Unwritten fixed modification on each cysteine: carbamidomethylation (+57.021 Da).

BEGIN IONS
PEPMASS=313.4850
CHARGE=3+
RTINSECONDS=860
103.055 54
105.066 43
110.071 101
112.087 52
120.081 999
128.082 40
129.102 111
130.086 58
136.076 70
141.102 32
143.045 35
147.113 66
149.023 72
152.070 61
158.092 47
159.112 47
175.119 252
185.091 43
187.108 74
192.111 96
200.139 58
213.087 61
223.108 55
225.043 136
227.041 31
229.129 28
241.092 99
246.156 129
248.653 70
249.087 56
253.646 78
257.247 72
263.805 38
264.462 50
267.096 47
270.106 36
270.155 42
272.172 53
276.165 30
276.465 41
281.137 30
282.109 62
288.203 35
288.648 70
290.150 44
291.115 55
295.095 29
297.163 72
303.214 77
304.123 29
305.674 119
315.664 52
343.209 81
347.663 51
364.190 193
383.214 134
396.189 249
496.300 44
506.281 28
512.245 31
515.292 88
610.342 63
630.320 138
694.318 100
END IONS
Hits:
* FPDM[Oxidation]EKR - 99%
Mods: oxidation on M4
Elemental formula: C40H63N11O13S
Theoretical neutral mass: 937.4328 Da
Precursor error: +0.4 ppm
Explained intensity: 44%
Observed mass: 937.433 Da
Order not fixed by the main ion series: M4-E5
Fragment matches: 112.087: Imm-R-NH3; 120.081: Imm-F; 158.092: y1-NH3; 175.119: y1; 264.462: y6+++; 290.150: y4++; 303.214: y2; 315.664: y5-CH4SO++; 347.663: y5++; 364.190: y6-CH4SO++; 396.189: y6++; 515.292: y4-CH4SO; 630.320: y5-CH4SO; 694.318: y5

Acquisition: The material is from Marchantia polymorpha. Sample details: run type: fraction series; material: thallus with rhizoids; pooled conditions: Tak-1, Tak-2, Mpfer-1, Mpmri-1; extract: strong cation exchange fractionation; fraction: SCX fraction 8. For digestion, trypsin was used. Mass spectrometer: Q Exactive Plus. Fragmentation method: HCD.